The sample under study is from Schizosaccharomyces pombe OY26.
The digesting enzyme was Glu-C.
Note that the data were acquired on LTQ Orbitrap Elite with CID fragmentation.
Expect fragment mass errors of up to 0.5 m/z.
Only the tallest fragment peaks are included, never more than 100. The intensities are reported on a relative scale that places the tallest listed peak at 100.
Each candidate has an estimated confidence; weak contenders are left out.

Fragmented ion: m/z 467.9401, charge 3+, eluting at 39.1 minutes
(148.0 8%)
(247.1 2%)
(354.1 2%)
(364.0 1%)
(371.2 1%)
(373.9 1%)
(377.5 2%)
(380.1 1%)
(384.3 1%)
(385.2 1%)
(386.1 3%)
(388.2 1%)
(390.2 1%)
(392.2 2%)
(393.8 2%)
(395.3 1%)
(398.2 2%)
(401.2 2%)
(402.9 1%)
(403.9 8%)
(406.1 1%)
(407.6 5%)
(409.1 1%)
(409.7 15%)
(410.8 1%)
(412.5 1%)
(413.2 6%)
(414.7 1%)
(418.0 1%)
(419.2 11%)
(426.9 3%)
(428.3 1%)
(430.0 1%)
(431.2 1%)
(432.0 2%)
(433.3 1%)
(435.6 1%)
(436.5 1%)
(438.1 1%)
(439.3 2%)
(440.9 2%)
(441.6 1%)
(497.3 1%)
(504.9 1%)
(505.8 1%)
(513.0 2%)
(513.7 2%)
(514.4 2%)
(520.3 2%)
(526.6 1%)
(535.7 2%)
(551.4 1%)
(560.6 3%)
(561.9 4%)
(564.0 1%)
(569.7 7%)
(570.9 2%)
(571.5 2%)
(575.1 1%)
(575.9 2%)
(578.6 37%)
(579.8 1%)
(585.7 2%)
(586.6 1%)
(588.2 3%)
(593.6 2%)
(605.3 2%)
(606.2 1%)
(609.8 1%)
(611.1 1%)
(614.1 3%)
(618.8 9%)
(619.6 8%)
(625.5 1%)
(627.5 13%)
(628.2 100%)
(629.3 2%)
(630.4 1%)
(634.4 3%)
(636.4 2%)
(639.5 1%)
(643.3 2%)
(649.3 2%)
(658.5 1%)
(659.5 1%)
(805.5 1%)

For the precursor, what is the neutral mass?
Taking the proton mass 1.00728 off the m/z and then multiplying by 3 gives 1400.798 Da.

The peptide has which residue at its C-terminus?
Glutamate (E).

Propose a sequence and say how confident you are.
{"NLRIKKATTEVE": 0.99}

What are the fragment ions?
628.2 b11++; 578.6 b10++; 419.2 b11+++; 618.8 b11-H2O++; 403.9 b7-H2O++; 148.0 y1; 247.1 y2

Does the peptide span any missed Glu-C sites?
1, located after E10.

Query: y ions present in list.
y1 and y2.

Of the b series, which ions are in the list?
b10 and b11.

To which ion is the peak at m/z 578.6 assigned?
m/z 578.6, ion b10++, the first 10 residues (NLRIKKATTE), charge 2+.